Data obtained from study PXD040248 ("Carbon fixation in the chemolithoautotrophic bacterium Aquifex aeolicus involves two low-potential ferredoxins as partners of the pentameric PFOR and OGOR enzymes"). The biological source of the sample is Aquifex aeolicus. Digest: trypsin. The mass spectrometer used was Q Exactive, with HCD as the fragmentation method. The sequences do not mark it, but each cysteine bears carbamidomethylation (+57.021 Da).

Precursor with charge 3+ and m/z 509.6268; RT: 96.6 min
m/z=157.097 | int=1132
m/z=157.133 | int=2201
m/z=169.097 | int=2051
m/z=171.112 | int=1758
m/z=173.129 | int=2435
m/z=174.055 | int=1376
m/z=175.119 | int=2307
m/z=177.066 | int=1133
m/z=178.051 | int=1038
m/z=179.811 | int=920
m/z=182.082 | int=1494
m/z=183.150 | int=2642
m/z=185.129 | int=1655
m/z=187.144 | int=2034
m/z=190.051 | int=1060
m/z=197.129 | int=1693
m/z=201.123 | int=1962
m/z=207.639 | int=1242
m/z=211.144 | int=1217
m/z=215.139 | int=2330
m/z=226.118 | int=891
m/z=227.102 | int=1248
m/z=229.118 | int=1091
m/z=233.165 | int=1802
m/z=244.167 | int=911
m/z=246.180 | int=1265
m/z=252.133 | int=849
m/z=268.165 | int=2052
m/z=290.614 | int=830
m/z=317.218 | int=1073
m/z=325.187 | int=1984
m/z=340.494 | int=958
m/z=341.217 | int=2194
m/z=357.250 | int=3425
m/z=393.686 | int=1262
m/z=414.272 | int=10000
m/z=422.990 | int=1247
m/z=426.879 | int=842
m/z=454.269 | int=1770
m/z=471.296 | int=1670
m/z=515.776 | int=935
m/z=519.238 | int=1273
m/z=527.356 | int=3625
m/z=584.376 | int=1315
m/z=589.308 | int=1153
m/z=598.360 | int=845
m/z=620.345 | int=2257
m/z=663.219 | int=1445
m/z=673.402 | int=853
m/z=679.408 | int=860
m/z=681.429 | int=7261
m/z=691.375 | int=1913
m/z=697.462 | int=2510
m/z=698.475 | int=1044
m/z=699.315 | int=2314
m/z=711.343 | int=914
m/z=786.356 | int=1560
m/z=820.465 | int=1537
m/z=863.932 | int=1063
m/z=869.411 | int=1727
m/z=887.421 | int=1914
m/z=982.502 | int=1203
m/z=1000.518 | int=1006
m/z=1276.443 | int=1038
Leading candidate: ECLKGELGIIPAVK
Conf.: 90%
Formula: C68H119N17O20S
Theoretical neutral mass: 1525.8538 Da
Precursor mass error: +3.1 ppm
Explained intensity: 27%
Cleavages seen: 6 of 13
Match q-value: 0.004
Source protein: Probable 2,3-bisphosphoglycerate-independent phosphoglycerate mutase (apgM, O66820)
Position in protein: 377-390
Stretches of unproven order: E1-L7, V13-K14
Fragment assignments: 207.639 (y4^2+); 246.180 (y2); 268.165 (PAV internal); 317.218 (y3); 414.272 (y4); 527.356 (y5); 697.462 (y7); 699.315 (b6-H2O); 869.411 (b8-H2O); 887.421 (b8); 982.502 (b9-H2O); 1000.518 (b9)